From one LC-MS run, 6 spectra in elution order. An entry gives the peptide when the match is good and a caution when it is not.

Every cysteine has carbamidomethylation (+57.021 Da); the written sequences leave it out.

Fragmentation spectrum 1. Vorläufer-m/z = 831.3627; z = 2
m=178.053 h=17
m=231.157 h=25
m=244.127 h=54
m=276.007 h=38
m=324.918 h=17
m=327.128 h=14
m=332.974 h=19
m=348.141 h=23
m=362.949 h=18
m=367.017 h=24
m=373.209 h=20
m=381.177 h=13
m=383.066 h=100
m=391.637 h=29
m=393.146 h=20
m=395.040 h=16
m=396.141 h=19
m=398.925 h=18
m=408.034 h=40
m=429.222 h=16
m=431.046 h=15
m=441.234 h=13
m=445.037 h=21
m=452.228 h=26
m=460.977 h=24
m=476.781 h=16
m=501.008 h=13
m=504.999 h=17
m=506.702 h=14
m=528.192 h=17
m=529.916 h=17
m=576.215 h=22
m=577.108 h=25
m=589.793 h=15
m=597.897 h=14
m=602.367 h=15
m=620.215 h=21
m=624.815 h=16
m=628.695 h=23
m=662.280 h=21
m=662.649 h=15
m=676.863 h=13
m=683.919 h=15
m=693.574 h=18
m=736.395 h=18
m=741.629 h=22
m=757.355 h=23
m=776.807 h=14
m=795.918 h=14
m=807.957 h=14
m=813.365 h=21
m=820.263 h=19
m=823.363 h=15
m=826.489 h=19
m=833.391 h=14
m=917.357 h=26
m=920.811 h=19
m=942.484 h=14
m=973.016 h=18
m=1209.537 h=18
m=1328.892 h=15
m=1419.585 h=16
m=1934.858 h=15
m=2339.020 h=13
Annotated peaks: 244.127 -> y(2); 757.355 -> y(8)
Sequences that fit:
1) ALDSASDSGTTGGNPSPQ (tentative, 60%)

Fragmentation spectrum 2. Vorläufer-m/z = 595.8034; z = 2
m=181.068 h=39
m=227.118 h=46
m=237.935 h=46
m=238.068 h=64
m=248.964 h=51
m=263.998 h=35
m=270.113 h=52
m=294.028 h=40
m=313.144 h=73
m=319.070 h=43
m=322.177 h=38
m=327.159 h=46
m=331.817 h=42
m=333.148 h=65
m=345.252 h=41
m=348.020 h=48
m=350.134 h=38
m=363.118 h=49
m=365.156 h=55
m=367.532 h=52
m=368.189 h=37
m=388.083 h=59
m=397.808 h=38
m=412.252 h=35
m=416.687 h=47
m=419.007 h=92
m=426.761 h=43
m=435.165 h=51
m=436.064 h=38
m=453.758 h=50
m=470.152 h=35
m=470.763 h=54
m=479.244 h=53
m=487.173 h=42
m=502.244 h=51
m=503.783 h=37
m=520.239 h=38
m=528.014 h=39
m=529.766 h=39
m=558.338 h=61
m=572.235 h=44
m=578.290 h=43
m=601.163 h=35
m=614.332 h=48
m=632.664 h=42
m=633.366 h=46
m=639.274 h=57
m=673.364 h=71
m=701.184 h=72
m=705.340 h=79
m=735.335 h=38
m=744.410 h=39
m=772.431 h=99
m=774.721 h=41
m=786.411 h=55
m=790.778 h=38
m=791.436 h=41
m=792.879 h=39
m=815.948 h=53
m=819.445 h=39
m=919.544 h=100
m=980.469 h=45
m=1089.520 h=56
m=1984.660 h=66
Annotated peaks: none
Sequences that fit: no peptide assigned

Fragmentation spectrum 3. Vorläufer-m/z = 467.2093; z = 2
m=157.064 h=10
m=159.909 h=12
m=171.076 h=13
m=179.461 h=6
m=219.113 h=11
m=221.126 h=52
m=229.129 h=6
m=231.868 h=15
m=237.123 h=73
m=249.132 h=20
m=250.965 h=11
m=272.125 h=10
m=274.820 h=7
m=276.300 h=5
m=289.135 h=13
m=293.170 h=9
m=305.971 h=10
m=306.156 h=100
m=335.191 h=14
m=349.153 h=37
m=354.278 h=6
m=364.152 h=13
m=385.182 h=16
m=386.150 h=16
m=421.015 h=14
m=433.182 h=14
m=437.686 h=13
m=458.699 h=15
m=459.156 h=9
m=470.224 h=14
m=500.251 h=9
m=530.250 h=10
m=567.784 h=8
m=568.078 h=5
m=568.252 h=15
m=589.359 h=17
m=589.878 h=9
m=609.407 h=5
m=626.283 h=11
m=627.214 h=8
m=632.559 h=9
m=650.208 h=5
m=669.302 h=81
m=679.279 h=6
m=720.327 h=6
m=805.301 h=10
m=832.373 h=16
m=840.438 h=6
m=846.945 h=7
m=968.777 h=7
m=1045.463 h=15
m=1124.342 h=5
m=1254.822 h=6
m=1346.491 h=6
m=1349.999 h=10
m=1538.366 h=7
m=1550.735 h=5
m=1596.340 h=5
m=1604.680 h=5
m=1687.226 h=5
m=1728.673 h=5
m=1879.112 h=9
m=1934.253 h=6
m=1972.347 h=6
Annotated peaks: 306.156 -> y(2); 568.252 -> y(4); 669.302 -> y(5); 832.373 -> y(6); 289.135 -> y(2)-NH3; 237.123 -> a(2); 458.699 -> parent-NH3++; 364.152 -> internal TFD
Sequences that fit:
1) TYTFDMR (good, 85%)
Cleavages seen: 4 of 6 | Protein: Bifunctional short chain isoprenyl diphosphate synthase (ids, Q9HSA8) | Protein positions: 82-88

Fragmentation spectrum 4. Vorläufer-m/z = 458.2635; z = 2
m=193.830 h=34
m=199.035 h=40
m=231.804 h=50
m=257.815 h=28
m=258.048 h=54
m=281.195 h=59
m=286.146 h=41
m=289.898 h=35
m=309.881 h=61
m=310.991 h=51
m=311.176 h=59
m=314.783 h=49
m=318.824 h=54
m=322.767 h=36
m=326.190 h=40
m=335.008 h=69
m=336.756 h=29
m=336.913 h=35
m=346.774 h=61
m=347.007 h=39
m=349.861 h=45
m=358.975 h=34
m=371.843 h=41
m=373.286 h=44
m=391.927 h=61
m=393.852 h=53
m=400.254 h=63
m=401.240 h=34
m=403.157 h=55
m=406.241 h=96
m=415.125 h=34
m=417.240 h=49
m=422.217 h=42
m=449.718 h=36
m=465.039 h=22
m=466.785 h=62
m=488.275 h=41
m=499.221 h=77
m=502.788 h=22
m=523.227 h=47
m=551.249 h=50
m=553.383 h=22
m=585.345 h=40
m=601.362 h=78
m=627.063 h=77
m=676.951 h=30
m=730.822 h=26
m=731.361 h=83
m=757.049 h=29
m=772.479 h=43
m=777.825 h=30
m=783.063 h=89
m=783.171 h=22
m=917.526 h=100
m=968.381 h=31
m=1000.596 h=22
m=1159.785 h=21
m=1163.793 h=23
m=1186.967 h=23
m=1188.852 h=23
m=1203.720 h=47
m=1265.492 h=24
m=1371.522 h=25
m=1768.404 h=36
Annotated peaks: 417.240 -> y(3); 488.275 -> y(4); 601.362 -> y(5); 286.146 -> y(2)-H2O; 406.241 -> y(8)-NH3++
Sequences that fit:
1) SGGILALER (fair, 65%)

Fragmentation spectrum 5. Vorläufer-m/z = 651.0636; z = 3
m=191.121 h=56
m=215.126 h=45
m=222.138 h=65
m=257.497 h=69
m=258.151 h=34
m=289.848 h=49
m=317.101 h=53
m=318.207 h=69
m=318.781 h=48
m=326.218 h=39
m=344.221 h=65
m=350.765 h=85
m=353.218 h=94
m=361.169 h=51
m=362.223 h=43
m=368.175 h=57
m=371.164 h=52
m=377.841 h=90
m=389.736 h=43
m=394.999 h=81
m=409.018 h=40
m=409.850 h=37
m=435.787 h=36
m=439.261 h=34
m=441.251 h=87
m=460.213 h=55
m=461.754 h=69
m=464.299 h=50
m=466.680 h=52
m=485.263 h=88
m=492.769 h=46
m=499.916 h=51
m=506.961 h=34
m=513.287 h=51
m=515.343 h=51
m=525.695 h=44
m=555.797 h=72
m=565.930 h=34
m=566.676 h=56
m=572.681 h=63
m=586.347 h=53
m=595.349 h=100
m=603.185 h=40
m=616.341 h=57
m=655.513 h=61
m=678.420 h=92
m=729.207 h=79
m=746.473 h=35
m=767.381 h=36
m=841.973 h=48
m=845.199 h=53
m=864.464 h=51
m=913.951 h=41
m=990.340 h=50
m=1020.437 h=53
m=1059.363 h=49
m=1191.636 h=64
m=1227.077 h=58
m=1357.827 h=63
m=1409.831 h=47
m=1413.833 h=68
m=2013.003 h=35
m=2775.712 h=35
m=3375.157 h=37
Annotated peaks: none
Sequences that fit: no confident match

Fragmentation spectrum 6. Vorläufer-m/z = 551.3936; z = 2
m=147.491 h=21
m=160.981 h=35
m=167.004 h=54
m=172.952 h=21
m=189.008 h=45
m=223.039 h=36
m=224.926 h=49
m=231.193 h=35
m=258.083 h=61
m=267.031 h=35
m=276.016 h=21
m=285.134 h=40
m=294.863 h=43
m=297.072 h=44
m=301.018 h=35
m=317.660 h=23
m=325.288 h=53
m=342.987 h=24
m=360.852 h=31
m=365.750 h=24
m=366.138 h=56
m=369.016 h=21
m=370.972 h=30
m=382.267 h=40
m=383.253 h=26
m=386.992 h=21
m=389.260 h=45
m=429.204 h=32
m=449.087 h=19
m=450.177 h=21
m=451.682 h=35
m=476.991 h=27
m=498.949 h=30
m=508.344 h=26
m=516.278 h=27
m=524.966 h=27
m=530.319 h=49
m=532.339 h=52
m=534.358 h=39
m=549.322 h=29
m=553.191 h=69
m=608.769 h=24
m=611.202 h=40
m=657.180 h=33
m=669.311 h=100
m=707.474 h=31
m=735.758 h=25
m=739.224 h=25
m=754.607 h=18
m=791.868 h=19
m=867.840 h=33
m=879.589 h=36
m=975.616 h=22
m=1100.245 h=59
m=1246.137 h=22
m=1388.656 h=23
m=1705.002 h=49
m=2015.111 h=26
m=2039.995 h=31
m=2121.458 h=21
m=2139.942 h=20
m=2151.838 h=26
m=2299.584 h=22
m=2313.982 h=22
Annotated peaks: none
Sequences that fit: unknown

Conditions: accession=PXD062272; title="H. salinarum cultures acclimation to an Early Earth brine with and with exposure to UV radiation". Species: Halobacterium salinarum NRC-1. Experimental condition: strain: NRC-1; material: cell envelope extract; extract: cell envelope proteins, tryptic digest. Enzymatic digestion was performed using trypsin. MS used: maXis.